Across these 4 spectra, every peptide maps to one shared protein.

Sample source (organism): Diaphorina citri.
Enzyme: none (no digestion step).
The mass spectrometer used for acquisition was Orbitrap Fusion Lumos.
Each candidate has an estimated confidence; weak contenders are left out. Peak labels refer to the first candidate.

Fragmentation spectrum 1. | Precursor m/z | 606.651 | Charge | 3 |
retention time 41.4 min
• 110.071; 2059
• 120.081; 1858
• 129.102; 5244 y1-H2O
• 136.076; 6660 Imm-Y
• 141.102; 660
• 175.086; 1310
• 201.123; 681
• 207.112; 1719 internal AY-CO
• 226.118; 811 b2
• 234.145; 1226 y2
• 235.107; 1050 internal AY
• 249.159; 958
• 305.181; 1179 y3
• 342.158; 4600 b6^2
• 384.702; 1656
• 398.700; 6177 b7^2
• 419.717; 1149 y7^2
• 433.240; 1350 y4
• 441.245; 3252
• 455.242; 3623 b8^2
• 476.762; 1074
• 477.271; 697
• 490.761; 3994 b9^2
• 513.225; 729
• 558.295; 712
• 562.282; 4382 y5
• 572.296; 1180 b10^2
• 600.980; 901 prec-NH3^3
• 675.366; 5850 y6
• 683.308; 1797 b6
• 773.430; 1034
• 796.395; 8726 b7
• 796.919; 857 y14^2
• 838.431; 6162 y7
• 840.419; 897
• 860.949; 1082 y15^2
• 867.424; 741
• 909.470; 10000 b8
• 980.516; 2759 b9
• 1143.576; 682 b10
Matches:
1) PQERGDLIAYLEQASK (99%)

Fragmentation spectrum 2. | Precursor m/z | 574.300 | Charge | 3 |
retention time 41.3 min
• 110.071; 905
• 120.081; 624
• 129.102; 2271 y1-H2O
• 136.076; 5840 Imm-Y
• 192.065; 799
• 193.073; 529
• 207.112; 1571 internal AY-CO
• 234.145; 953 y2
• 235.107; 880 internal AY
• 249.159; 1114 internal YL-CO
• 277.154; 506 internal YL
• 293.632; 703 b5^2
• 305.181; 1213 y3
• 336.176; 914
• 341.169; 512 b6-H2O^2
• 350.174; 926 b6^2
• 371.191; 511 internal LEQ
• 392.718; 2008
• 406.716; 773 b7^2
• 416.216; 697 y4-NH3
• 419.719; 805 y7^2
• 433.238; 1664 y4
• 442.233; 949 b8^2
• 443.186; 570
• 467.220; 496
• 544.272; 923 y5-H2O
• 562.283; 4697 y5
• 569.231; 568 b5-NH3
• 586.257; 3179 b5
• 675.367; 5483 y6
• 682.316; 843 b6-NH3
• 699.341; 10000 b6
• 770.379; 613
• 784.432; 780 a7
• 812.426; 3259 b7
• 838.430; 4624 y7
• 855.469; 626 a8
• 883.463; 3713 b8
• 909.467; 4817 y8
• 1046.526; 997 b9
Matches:
1) QERGDLIAYLEQASK (99%)

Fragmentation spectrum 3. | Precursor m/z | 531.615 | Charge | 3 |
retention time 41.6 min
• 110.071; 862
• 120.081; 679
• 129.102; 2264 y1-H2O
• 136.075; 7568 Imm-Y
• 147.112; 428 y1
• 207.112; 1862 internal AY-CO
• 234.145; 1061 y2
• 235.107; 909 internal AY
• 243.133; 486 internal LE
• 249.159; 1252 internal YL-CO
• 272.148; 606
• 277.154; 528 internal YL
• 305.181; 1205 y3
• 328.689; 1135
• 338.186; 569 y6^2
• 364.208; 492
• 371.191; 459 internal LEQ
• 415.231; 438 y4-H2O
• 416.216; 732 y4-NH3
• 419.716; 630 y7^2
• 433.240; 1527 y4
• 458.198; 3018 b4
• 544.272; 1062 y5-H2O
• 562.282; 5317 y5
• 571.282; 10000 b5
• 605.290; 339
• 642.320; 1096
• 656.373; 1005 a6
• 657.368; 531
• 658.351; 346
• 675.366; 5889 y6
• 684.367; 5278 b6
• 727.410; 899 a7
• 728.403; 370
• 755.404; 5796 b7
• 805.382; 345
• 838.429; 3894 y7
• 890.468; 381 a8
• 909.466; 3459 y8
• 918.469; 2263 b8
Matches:
1) ERGDLIAYLEQASK (99%)

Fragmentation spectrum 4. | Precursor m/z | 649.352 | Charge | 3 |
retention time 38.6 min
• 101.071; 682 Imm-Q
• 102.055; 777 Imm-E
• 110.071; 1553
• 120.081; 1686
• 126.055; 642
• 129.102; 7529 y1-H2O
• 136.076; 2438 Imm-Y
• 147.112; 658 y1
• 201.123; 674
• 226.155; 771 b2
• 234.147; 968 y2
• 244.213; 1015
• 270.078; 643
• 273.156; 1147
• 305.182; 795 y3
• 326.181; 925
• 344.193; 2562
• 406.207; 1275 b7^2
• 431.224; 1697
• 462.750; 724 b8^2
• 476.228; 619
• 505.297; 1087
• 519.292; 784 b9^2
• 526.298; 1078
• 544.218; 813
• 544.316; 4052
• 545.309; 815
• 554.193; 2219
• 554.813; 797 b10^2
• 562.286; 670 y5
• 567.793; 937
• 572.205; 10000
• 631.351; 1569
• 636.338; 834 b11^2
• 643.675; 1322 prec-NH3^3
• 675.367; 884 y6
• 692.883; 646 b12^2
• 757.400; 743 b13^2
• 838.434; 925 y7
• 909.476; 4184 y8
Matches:
1) KPQERGDLIAYLEQASK (99%)

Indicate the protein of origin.
Cytochrome c (LOC103507048, A0A1S3CX88).

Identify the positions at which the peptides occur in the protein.
KPQERGDLIAYLEQASK (92-108), PQERGDLIAYLEQASK (93-108), QERGDLIAYLEQASK (94-108), ERGDLIAYLEQASK (95-108).

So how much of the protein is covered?
Out of 108 residues, 17; that is 16%.